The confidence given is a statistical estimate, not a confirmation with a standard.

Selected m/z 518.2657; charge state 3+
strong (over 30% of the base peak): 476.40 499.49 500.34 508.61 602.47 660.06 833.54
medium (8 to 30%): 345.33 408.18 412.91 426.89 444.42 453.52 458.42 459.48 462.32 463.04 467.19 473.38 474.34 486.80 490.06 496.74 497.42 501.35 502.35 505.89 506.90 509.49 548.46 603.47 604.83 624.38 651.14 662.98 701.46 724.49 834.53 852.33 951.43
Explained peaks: 345.33 (y3); 458.42 (y4); 602.47 (y6); 701.46 (y7); 408.18 (y8^2); 660.06 (y13^2); 624.38 (b6); 852.33 (b8); 426.89 (b8^2); 951.43 (b9); 476.40 (b9^2); 548.46 (b11^2); 604.83 (b12^2); 497.42 (y5-H2O); 459.48 (y4 isotope); 603.47 (y6 isotope)
Peptide candidates: {"SM(+15.99)M(+15.99)GGKDLVSGLAVR": "firm, 99%"}
Modifications: oxidation on M2 and oxidation on M3 | Molecular formula: C63H113N19O22S2 | Calculated monoisotopic mass: 1551.7749 Da | Precursor mass error: +0.2 ppm | Backbone bonds with an ion: 7 of 14 | Neutral mass: 1551.775 Da | Residues whose order the peaks leave open: S1-M2, M3-K6, S10-G11, A13-R15

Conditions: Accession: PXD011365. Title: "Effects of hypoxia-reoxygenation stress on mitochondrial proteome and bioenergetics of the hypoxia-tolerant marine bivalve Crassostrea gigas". Derived from Magallana gigas. Sample details: material: gill mitochondria. The proteins were cleaved with trypsin. Method used for fragmentation: CID. Fragments were measured at unit resolution, so match them within 0.5 m/z.